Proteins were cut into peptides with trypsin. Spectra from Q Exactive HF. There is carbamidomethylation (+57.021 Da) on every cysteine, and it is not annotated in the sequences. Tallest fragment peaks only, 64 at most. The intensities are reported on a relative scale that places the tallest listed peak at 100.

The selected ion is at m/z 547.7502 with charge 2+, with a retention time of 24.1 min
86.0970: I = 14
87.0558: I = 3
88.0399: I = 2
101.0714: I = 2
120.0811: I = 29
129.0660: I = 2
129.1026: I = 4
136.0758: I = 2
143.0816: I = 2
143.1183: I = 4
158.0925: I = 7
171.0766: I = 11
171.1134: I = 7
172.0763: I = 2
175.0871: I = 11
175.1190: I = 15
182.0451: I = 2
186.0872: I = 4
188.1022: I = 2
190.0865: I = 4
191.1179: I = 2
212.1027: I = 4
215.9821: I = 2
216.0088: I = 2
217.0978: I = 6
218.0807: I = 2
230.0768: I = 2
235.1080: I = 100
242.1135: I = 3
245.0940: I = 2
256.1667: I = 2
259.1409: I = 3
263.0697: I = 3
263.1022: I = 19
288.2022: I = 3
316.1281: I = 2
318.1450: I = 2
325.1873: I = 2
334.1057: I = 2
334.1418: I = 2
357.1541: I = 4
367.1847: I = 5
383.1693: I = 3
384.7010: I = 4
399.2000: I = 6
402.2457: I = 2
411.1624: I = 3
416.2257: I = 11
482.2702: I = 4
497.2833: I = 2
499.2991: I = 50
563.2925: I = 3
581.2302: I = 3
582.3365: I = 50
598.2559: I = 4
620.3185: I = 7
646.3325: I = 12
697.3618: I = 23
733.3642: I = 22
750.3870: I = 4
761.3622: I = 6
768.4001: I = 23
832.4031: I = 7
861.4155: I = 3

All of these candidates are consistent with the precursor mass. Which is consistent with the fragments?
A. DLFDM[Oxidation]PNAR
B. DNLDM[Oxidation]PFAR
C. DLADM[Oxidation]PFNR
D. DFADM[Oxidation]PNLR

Best fit: D

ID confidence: confident
What each peak is: 235.1080 a2, 499.2991 y4, 582.3365 y5-CH4SO, 120.0811 imm(F), 697.3618 y6-CH4SO, 768.4001 y7-CH4SO, 263.1022 b2, 175.1190 y1, 86.0970 imm(L/I), 646.3325 y5, 158.0925 y1-NH3, 832.4031 y7, 761.3622 y6, 482.2702 y4-NH3, 212.1027 internal-PN, 288.2022 y2, 263.0697 internal-DM[Oxidation], 87.0558 imm(N), 316.1281 b3-H2O, 402.2457 y3, 88.0399 a1, 334.1057 internal-ADM[Oxidation], 334.1418 b3, 245.0940 b2-H2O, 325.1873 internal-PNL